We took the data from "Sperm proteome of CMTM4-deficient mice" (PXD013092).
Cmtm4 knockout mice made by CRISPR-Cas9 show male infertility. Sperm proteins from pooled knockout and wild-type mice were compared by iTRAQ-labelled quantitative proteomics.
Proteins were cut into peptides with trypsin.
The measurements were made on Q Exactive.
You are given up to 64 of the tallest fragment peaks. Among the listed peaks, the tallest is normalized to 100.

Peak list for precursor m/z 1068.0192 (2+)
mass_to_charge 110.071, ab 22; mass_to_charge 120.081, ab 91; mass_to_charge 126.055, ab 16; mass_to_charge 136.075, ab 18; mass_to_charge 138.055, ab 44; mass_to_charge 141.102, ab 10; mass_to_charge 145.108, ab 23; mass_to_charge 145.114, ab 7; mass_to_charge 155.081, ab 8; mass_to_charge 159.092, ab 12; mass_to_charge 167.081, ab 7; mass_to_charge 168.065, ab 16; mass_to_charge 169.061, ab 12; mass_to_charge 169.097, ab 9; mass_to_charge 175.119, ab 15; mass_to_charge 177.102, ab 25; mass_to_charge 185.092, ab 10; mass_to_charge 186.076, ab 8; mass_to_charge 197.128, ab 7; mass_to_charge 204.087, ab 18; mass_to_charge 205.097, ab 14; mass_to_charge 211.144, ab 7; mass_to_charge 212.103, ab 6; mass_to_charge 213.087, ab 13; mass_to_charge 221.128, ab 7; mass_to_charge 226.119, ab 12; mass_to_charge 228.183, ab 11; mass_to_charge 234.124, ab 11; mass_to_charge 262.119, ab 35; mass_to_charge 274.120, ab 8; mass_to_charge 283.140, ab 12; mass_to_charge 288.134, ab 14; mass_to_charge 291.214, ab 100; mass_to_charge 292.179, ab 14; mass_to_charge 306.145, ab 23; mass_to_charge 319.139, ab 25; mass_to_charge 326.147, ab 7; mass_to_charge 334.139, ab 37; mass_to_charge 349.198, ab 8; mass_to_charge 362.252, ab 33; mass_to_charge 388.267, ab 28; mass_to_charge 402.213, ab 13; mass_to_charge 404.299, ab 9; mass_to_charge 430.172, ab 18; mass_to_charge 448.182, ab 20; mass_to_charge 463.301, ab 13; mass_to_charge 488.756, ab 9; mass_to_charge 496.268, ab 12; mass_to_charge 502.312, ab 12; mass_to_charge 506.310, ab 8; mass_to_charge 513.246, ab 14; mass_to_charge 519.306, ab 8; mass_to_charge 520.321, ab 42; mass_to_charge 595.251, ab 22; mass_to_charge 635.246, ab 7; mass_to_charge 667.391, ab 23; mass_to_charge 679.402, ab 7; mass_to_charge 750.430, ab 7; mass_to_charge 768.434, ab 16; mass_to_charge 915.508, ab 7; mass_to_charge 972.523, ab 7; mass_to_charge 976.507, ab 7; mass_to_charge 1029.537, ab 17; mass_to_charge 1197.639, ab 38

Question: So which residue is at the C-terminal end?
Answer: Lysine (K).

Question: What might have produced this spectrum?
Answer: (ac)-SGFNFGGTGAPAGGFTFGTAK(itraq4)
P(correct): 99%

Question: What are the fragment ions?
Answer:
y1 291.214
imm F 120.081
y4 520.321
y11 1197.639
b3 334.139
int FN 262.119
y2 362.252
int GF-28 177.102
int GFN 319.139
intact tag 145.108
a3 306.145
y5 667.391
b5 595.251
b4 448.182
b4-18 430.172
y9 1029.537
y6 768.434
int GF 205.097
y3 463.301
b2-18 169.061
int GAP 226.119
y4-18 502.312
int PAGG 283.140
int FN-28 234.124
int AP-28 141.102
int AP 169.097
y7 915.508
y6-18 750.430
y8 972.523
b6-17 635.246

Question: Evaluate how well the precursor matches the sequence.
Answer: With a calculated m/z of 1068.0194, the error comes to -0.1 ppm.

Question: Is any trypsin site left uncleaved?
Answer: No missed sites.

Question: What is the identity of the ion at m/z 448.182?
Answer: The peak at m/z 448.182 belongs to b4, i.e. the first 4 residues (SGFN), charge 1+.